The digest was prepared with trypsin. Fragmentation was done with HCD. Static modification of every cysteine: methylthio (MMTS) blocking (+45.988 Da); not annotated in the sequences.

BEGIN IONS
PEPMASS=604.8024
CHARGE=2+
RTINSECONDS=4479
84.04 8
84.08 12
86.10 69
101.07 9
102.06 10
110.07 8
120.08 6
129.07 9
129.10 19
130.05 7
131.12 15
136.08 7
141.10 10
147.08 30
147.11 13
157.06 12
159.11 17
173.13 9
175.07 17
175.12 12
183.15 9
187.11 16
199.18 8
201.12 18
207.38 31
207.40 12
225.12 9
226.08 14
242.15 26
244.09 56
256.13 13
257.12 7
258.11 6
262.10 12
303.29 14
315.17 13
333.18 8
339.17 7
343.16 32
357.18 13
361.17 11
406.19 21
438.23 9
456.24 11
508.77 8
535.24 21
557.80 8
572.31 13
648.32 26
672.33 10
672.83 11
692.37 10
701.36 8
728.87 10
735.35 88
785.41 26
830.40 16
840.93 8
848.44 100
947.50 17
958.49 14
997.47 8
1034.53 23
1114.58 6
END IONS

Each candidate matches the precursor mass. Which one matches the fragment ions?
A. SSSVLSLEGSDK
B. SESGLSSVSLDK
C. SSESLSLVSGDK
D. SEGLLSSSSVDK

The answer is A.

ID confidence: 99%
Interpreted peaks: 147.11 is y(1) +K, 406.19 is y(4) +GSD, 535.24 is y(5) +E, 648.32 is y(6) +L, 735.35 is y(7) +S, 848.44 is y(8) +L, 947.50 is y(9) +V, 1034.53 is y(10) +S, 175.07 is b(2) +SS, 262.10 is b(3) +S, 361.17 is b(4) +V, 129.10 is y(1)-H2O, 508.77 is y(10)-H2O++, 157.06 is b(2)-H2O, 244.09 is b(3)-H2O, 343.16 is b(4)-H2O, 456.24 is b(5)-H2O, 147.08 is a(2), 333.18 is a(4), 159.11 is SV-CO internal, 173.13 is LS-CO internal, 187.11 is SV internal, 201.12 is LS internal, 84.04 is imm. E-H2O, 84.08 is imm. K-NH3, 86.10 is imm. L/I, 102.06 is imm. E